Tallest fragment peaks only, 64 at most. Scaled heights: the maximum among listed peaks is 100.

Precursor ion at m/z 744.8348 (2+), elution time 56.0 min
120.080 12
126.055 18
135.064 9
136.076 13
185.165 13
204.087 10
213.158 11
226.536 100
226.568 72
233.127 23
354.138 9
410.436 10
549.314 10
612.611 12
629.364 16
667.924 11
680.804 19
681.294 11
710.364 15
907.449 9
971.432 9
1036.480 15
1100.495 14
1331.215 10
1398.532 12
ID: GAPYENM(+15.99)FTVGMR
How sure: 90%
Modified residues: oxidation on M7
Chemical formula: C64H97N17O20S2
Precursor mass error: +0.9 ppm
Matched intensity: 20%
Bond coverage: 4 of 12
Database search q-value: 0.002
Neutral mass: 1487.655 Da
Residues the ladder does not order: G1-A2, P3-Y4, N6-M7, F8-R13
Matched peaks:
120.080  imm. F
136.076  imm. Y
680.804  y11^2
710.364  y6
907.449  y8-CH4SO
971.432  y8
1100.495  y9

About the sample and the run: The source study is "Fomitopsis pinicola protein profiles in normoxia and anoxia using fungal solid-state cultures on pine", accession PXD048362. Derived from Fomitopsis pinicola. Digestion: trypsin. Spectra from Orbitrap Exploris 480.